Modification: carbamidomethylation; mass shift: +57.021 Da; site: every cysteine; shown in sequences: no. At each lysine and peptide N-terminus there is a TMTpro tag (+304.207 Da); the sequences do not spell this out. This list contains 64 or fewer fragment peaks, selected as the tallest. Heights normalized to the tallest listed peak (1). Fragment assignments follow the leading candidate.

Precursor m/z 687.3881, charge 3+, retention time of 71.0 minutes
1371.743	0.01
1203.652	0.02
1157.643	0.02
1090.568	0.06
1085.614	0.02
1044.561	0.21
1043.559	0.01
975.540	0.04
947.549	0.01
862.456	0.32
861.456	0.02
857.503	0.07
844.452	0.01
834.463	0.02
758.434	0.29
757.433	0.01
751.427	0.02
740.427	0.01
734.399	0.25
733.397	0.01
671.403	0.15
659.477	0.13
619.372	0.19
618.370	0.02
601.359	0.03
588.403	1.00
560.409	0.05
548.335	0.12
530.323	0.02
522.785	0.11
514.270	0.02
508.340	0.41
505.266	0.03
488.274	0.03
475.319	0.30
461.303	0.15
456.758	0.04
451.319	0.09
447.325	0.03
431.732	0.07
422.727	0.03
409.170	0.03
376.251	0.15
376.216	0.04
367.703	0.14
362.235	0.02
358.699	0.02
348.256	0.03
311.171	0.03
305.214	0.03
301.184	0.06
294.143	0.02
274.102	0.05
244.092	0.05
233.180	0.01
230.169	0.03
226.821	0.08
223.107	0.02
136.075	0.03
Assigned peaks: Imm-Y at 136.075, int DQ at 244.092, int SAD at 274.102, tag ion at 305.214, b1 at 362.235, y1 at 451.319, b2 at 461.303, y2 at 508.340, b3-H2O at 530.323, b3 at 548.335, b4-H2O at 601.359, b4 at 619.372, y3 at 671.403, b5 at 734.399, y4-H2O at 740.427, y4 at 758.434, a6 at 834.463, b6-H2O at 844.452, y5 at 857.503, b6 at 862.456, a7 at 947.549, b7 at 975.540, y7 at 1085.614, b8 at 1090.568, b9 at 1203.652, b11-H2O at 1371.743
Candidate: GVSADQIS(fo)IVSYGK (confidence 0.90)
Modifications: formylation on S8; Chemical formula: C79[13C]14H152N18[15N]4O29; Monoisotopic mass: 2059.1447 Da; Share of listed intensity explained: 47%; Backbone bonds with an ion: 13 of 13; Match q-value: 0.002; Order taken from the database: none

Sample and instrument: Digestion protease: trypsin. MS instrument: Orbitrap Fusion Lumos.